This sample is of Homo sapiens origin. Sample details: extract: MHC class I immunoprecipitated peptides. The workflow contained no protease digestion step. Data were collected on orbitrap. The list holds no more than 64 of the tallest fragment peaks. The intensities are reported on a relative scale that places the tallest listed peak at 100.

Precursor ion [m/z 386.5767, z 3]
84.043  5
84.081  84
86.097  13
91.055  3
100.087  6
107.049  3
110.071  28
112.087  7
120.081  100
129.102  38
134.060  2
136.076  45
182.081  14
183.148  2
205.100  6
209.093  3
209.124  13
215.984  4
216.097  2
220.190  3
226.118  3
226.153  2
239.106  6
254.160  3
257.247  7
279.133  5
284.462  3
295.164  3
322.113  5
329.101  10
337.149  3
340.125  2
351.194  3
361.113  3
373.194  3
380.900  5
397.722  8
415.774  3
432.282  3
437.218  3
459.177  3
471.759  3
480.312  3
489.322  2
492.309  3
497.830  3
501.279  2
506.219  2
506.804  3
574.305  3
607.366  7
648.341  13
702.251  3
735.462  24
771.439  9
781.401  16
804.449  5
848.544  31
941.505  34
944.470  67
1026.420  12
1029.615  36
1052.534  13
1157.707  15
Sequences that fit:
1. KPRQPKKLY - 0.99
Modifications: none; Formula: C54H92N16O12; Calculated mass: 1156.7081 Da; Precursor mass error: +0.2 ppm; Protein match: Ubiquitin carboxyl-terminal hydrolase 7 (USP7, Q93009); Residues: 869-877; Organism: Homo sapiens; Observed mass: 1156.708 Da; Residues the ladder does not order: R3-P5
Matched peaks:
Imm-Q-NH3	84.04
Imm-K-NH3	84.08
Imm-L/I	86.10
Imm-R-NH3	112.09
Imm-Y	136.08
y1	182.08
b2	226.15
y2	295.16
precursor-NH3 3+	380.90
b7 2+	432.28
b8-NH3 2+	480.31
b4-H2O	492.31
y8-NH3 2+	506.80
b5	607.37
b6	735.46
y8	1029.62
precursor	1157.71